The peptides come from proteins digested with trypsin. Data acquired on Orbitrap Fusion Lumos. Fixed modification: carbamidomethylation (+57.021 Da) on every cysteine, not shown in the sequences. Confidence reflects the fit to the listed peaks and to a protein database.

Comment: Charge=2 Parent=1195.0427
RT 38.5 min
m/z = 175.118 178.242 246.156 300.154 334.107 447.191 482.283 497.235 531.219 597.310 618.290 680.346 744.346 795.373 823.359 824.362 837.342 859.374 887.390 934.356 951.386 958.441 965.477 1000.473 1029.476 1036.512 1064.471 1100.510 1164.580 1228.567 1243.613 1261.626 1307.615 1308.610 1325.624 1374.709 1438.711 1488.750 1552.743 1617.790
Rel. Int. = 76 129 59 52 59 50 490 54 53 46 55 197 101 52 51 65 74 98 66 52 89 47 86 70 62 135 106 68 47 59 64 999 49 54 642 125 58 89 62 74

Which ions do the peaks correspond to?
mz,ion
175.12,y1
246.16,y2
300.15,b3
334.11,internal-GEM[+15.9949]
447.19,b4
482.28,y4
497.24,b6-CH4SO
597.31,y5
680.35,y6-CH4SO
744.35,y6
795.37,y7-CH4SO
837.34,b8
859.37,y7
887.39,b9-CH4SO
934.36,b9-NH3
951.39,b9
958.44,y8
965.48,y9-CH4SO
1000.47,b10-CH4SO
1029.48,y9
1036.51,y10-CH4SO
1064.47,b10
1100.51,y10
1164.58,y12-CH4SO
1228.57,y12
1261.63,y13-CH4SO
1307.62,y13-H2O
1308.61,y13-H2O iso1
1325.62,y13
1374.71,y14-CH4SO
1438.71,y14
1488.75,y15-CH4SO
1552.74,y15
1617.79,y16-CH4SO

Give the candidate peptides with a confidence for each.
LGEM[+15.9949]GGFENLPGAAAVDM[+15.9949]DHVAR
Reliability: very likely

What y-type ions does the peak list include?
y1, y2, y4, y5, y6, y7, y8, y9, y10, y12, y13, y14 and y15.

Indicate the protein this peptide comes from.
Secretion protein (CTM53_06745, A0AAJ3RT95), residues 438 to 460; it is shared, with other genes numbering 2.